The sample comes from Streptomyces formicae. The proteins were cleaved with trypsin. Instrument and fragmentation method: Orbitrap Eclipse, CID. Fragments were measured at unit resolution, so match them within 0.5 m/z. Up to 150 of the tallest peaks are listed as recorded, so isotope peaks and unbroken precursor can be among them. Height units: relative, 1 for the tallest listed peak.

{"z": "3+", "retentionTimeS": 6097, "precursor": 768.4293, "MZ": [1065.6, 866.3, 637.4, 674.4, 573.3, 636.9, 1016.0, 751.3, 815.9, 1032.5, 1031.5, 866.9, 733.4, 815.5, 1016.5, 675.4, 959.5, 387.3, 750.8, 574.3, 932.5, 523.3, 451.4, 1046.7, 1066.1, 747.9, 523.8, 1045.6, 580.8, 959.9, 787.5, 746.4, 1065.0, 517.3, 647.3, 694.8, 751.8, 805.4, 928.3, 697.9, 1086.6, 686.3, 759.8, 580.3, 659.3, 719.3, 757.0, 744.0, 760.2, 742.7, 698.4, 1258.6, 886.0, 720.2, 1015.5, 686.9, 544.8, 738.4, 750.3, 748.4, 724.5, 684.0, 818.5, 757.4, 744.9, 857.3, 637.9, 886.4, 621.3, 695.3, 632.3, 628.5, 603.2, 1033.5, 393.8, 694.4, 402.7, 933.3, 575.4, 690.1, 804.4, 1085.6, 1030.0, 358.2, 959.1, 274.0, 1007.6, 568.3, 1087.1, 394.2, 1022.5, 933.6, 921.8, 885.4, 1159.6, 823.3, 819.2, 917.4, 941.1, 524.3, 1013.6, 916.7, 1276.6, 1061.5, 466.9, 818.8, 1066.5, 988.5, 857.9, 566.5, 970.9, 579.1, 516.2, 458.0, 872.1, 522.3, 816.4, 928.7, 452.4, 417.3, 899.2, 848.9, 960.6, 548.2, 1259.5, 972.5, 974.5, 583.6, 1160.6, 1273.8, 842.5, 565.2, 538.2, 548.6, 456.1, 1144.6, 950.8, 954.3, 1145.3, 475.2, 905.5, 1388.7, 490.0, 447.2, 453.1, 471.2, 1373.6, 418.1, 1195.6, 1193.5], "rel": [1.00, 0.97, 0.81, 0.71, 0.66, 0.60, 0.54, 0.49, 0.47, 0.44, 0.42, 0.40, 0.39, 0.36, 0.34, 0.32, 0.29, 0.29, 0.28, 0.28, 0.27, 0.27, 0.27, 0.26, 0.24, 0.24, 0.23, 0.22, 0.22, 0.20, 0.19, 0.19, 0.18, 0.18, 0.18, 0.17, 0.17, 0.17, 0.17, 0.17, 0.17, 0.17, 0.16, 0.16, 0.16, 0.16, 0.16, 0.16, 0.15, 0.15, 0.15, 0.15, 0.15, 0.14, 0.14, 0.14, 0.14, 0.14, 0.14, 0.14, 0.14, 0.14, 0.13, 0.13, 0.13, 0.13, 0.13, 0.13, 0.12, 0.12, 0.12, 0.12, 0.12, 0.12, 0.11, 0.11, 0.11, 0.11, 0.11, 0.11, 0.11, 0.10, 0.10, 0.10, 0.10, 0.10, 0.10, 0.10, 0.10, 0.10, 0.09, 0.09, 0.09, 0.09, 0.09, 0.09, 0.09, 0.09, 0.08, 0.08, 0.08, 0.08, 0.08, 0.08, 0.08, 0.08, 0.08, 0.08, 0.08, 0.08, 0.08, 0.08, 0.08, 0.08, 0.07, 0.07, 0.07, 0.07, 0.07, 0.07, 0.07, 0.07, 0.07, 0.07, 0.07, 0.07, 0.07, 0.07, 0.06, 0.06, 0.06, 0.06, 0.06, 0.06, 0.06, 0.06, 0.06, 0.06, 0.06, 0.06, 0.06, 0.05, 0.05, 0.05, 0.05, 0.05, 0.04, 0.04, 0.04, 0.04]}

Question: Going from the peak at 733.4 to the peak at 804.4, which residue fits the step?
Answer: Gap of 71.0 observed, consistent with residue mass 71.0 for alanine (A).

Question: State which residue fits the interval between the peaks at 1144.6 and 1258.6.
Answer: Peak-to-peak difference 114.0; matches asparagine (N), residue mass 114.0.

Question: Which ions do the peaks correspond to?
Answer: 387.3 -> y(3) | 517.3 -> b(2) | 573.3 -> y(5) | 574.3 -> y(5) isotope | 632.3 -> b(3) | 636.9 -> b(9)²⁺ | 674.4 -> y(6) | 675.4 -> y(6) isotope | 686.3 -> y(12)²⁺ | 694.4 -> b(10)²⁺ | 733.4 -> b(4) | 787.5 -> y(7) | 804.4 -> b(5) | 815.9 -> b(12)²⁺ | 866.3 -> b(13)²⁺ | 932.5 -> b(6) | 933.3 -> b(6) isotope | 959.1 -> b(15)²⁺ | 1016.0 -> b(16)²⁺ | 1031.5 -> y(9) | 1045.6 -> b(7) | 1065.6 -> b(17)²⁺ | 1144.6 -> y(10) | 1159.6 -> b(8) | 1160.6 -> b(8) isotope | 1258.6 -> y(11) | 1259.5 -> y(11) isotope

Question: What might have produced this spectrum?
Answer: [TMTpro]-LVDTAQLNLDEITGELVR (99%)

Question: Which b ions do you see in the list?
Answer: b2, b3, b4, b5, b6, b7, b8, b9, b10, b12, b13, b15, b16 and b17.